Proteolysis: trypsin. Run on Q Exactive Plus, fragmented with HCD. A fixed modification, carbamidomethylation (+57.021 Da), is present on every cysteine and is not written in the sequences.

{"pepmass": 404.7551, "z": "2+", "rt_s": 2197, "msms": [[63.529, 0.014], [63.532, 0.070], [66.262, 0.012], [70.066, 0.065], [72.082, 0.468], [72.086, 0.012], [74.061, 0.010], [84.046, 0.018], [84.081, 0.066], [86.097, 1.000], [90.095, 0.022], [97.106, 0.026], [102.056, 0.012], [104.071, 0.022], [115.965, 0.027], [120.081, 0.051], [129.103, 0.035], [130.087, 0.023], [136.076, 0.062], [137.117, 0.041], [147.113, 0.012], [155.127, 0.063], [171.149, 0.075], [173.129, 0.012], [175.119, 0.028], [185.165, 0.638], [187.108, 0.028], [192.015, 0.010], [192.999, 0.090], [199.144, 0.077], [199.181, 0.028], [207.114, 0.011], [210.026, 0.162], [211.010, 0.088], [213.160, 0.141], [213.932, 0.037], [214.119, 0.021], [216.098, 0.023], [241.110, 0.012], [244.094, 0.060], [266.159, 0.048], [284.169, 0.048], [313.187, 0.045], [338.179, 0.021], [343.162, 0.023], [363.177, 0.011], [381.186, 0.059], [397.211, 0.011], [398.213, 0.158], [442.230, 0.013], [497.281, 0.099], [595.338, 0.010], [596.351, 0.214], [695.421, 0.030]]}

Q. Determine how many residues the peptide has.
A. Peptide length = 7 residues.

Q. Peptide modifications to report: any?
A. Yes. To be listed: a heavy SILAC label on K7.

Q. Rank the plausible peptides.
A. LVVVNEK[+8.0142], firm, 99%

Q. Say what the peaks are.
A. 72.082 imm(V); 84.046 imm(E-H2O); 86.097 imm(L/I); 102.056 imm(E); 137.117 y1-H2O; 155.127 y1; 171.149 VV-CO internal; 185.165 a2; 199.144 VV internal; 213.160 b2; 214.119 VN internal; 216.098 NE-CO internal; 244.094 NE internal; 266.159 y2-H2O; 284.169 y2; 313.187 VVN internal; 343.162 VNE internal; 381.186 y3-NH3; 398.213 y3; 442.230 VVNE internal; 497.281 y4; 596.351 y5; 695.421 y6

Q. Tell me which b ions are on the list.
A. b2.

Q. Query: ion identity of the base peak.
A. m/z 86.097 corresponds to imm(L/I), i.e. the immonium ion of leucine or isoleucine.

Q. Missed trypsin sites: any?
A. No missed cleavages.